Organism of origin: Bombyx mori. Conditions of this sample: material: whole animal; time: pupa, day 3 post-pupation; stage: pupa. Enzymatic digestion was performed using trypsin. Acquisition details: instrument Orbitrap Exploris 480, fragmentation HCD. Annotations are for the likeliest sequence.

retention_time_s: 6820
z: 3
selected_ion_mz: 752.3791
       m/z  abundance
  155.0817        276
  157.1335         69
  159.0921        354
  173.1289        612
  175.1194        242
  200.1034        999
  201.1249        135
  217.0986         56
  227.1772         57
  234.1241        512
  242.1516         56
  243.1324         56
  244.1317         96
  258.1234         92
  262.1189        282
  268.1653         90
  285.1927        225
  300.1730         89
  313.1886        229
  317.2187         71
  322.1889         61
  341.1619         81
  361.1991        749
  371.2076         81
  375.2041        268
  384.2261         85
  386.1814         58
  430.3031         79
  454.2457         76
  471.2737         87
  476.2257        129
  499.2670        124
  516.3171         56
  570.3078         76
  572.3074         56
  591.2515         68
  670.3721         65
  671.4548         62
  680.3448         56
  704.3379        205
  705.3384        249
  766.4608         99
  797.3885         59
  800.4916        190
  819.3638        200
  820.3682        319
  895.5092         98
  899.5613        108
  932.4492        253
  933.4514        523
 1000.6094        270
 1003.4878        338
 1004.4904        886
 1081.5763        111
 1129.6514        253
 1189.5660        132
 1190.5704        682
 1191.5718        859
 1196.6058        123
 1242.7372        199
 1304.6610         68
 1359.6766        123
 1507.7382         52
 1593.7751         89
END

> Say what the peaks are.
{"y1 +R": 175.12, "y4 +ELV": 516.32, "y6 +HL": 766.46, "y7 +E": 895.51, "y8 +W": 1081.58, "y9 +D": 1196.61, "y10 +Y": 1359.68, "y10^2": 680.34, "y12 +SF": 1593.78, "y12^2": 797.39, "b2 +SI": 201.12, "a2": 173.13, "imm. W": 159.09}

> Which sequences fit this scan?
SISGVAFSFYDWEHLELVR - 0.99
Probably mixed in: NFLETVELQIGLK/2 at m/z 752.43, with b2 262.12, y3 317.22, b3 375.20, y4 430.30, y7 800.49, y8 899.56, y9 1000.61, y10 1129.65, y11 1242.74